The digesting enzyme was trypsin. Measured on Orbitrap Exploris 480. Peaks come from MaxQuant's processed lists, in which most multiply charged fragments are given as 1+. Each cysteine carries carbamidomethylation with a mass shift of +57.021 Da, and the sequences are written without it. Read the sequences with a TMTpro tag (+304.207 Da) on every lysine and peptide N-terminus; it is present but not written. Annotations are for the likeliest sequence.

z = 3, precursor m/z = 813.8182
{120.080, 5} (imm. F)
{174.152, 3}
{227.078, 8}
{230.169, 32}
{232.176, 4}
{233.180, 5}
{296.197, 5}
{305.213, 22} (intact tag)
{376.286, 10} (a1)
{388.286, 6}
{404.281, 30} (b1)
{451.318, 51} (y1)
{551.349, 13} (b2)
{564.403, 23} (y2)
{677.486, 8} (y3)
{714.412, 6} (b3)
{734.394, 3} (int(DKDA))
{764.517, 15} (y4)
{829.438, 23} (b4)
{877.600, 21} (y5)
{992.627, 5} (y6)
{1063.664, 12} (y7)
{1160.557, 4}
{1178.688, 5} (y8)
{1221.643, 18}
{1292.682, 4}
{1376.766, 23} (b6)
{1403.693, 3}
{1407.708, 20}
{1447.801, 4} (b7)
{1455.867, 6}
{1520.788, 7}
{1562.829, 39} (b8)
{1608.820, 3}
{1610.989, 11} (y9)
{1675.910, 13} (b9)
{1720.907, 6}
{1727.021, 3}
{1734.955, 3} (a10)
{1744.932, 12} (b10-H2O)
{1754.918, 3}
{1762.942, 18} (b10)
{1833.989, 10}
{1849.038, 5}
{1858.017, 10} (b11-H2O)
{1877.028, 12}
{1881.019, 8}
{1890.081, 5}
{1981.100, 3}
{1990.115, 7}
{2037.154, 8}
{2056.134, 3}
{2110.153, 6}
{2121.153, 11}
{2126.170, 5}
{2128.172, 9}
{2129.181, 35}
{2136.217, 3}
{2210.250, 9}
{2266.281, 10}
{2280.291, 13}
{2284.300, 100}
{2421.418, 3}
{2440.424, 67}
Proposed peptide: VFYDKDADLSLIK
Confidence: 0.99
Modified residues: only the fixed ones
Mass error: +3.5 ppm
Share of listed intensity explained: 45%
Precursor neutral mass: 2438.433 Da